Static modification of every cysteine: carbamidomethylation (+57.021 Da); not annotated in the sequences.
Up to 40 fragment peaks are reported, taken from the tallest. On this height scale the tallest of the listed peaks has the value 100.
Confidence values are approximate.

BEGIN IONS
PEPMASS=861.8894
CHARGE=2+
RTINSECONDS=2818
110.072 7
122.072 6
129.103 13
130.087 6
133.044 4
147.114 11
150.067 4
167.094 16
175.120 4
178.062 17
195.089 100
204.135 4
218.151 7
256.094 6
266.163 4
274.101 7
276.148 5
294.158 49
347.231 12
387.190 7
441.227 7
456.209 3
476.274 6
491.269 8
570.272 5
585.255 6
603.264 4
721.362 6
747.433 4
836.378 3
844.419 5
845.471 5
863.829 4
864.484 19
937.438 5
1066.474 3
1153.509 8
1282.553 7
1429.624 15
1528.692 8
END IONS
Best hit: GHVFESETDTECIAK (prob. 99%)
Modified residues: only the fixed ones; Calculated mass: 1721.7567 Da; Backbone bonds with an ion: 10 of 14; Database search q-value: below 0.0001; From protein: Glutamine--fructose-6-phosphate aminotransferase [isomerizing] (GFA1, P53704); Location: 142-156; Species: Candida albicans; Precursor neutral mass: 1721.764 Da; Residues whose order the peaks leave open: G1-H2, T8-D9, T10-E11, C12-I13
Peak identities:
ion	m/z
immonium H	110.072
y1-H2O	129.103
y1-NH3	130.087
immonium C(cam)	133.044
y1	147.114
a2	167.094
b2	195.089
y2	218.151
a3	266.163
b3-H2O	276.148
b3	294.158
b4	441.227
y4	491.269
b5	570.272
y6	721.362
y8	937.438
y9	1066.474
y10	1153.509
y11	1282.553
y12	1429.624
y13	1528.692

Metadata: The sample was prepared from Candida albicans. Recorded for this sample: material: isolated mitochondria; extract: FASP trypsin digest. Protease: trypsin. Spectra were acquired by HCD fragmentation; the instrument was LTQ Orbitrap Elite.